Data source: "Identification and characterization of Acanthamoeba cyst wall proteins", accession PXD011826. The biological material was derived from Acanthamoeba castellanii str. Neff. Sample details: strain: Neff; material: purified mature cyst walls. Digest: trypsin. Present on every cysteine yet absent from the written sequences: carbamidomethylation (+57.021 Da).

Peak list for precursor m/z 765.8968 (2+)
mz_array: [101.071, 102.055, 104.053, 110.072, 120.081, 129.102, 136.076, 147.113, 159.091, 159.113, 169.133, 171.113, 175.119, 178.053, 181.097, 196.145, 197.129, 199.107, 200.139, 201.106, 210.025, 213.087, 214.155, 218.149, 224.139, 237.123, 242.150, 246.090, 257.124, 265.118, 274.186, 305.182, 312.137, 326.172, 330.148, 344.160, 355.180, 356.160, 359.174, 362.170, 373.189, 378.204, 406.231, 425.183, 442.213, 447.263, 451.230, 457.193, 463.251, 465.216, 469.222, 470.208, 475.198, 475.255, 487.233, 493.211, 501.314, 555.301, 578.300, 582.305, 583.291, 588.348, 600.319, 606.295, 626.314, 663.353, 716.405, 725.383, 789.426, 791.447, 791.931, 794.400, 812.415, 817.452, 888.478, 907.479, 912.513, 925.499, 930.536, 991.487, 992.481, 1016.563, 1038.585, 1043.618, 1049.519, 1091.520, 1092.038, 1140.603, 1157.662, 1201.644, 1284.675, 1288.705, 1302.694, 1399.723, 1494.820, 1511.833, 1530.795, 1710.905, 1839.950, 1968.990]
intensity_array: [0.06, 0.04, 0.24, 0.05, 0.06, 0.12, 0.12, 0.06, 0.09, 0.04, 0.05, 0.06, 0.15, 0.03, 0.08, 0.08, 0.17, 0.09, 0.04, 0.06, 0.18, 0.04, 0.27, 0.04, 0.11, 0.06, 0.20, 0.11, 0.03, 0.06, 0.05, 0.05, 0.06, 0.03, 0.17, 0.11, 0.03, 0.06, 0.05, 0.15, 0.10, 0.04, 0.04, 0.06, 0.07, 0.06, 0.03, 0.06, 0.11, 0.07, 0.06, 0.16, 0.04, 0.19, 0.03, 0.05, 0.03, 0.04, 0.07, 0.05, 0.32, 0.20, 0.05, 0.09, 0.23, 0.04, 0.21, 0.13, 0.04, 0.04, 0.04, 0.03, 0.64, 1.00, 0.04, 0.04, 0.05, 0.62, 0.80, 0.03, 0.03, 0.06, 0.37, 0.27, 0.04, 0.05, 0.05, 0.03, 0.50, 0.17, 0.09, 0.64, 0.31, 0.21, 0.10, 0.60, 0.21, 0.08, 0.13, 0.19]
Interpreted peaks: 104.053 [imm(M)], 129.102 [y1-H2O], 136.076 [imm(Y)], 147.113 [y1], 200.139 [y2-H2O], 201.106 [a2], 218.149 [y2], 305.182 [y3], 312.137 [b3-H2O], 330.148 [b3], 344.160 [internal-PTY-H2O], 362.170 [internal-PTY], 378.204 [internal-TYL], 406.231 [y4], 463.251 [y5], 465.216 [a4], 475.198 [b4-H2O], 475.255 [internal-PTYL], 493.211 [b4], 578.300 [a5], 606.295 [b5], 626.314 [y6], 725.383 [y7], 794.400 [y8-H2O], 812.415 [y8], 925.499 [y9], 1038.585 [y10], 1201.644 [y11], 1284.675 [y12-H2O], 1302.694 [y12], 1530.795 [p]
Ranked matches: {"MPTYLISVYGTSAK": "99%"}
Mods: none | Error: -0.6 ppm | Intensity explained: 34% | Bonds covered: 12 of 13 | Order not shown by the fragments: M1-P2
Probably mixed in: QLMNLITQSQVVR (2+), giving 175.119 [y1], 242.150 [b2], 274.186 [y2], 373.189 [b3], 487.233 [b4], 501.314 [y4], 588.348 [y5], 600.319 [b5], 716.405 [y6], 817.452 [y7], 930.536 [y8], 1043.618 [y9], 1157.662 [y10], 1288.705 [y11]